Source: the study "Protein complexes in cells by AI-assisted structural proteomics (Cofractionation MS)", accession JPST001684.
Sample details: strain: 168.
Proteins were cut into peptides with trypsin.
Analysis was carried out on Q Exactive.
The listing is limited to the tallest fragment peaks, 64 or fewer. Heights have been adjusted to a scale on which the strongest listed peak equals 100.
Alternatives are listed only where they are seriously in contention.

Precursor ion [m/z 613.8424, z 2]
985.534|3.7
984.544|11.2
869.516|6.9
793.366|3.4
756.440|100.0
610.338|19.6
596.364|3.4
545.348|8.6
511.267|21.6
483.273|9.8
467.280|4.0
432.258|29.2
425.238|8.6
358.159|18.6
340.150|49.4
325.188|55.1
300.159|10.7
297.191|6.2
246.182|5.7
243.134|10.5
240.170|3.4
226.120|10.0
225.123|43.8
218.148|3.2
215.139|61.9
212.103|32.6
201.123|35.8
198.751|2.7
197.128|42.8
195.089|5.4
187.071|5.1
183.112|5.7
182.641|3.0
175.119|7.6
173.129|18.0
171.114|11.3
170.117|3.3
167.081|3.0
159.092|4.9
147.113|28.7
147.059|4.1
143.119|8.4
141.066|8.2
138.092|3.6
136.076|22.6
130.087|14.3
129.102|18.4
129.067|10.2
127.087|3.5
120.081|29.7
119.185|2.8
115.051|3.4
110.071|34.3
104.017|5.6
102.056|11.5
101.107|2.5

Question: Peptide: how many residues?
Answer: Residues: 10.

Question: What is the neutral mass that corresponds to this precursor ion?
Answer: The value is 1225.670 Da, the product of (m/z − 1.00728) and 2.

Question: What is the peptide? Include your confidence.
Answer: ELDIPNIWVK (99%)

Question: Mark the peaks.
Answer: y6 = 756.440, a2 = 215.139, internal-IPN = 325.188, b3-H2O = 340.150, b2-H2O = 225.123, internal-PN = 212.103, y3 = 432.258, y1 = 147.113, internal-PNIW = 511.267, internal-PNIWV = 610.338, b3 = 358.159, y1-H2O = 129.102, y1-NH3 = 130.087, a1 = 102.056, y8 = 984.544, b2 = 243.134, y4 = 545.348, y7 = 869.516, y2 = 246.182, W immonium = 159.092, K immonium = 101.107

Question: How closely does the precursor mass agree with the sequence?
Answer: Using the theoretical m/z of 613.8426, one obtains an error of -0.3 ppm.

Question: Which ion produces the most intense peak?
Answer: The ion y6 accounts for m/z 756.440: the last 6 residues (PNIWVK), charge 1+.

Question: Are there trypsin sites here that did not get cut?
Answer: The peptide contains none.

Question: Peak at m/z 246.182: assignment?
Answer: For m/z 246.182, the assignment is y2: the last 2 residues (VK), charge 1+.